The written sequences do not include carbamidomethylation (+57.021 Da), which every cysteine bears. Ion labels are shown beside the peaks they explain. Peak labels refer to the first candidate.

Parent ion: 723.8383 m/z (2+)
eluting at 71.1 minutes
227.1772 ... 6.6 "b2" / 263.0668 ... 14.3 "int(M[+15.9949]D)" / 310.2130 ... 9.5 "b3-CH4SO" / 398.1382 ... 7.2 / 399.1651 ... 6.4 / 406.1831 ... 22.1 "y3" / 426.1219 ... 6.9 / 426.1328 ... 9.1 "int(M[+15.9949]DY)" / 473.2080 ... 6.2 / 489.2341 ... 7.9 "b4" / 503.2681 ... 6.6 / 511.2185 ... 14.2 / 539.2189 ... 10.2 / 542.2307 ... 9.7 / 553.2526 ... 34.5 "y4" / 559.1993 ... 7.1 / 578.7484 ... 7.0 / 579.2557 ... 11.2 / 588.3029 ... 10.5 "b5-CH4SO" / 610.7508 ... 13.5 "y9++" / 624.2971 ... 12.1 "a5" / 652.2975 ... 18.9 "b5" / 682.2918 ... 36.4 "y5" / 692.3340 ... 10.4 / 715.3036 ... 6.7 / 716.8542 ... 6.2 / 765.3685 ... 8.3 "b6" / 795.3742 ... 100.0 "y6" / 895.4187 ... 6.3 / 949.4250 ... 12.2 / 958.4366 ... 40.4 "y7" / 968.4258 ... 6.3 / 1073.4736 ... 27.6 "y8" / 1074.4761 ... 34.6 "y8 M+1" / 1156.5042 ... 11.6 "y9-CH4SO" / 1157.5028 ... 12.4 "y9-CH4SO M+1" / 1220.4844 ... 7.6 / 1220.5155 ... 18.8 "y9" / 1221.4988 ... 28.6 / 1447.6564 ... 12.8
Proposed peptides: {"LLM[+15.9949]DYLEFCAR": "99%"}
Mods: oxidation on M3 | Molecular formula: C64H99N15O19S2 | Calculated mass: 1445.6683 Da | Intensity explained: 70% | Observed mass: 1445.662 Da | Order not fixed by the main ion series: C9-R11

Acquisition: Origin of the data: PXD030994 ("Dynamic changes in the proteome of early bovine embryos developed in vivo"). The biological source of the sample is Bos taurus. Protein cleavage by trypsin. Spectra from timsTOF Pro.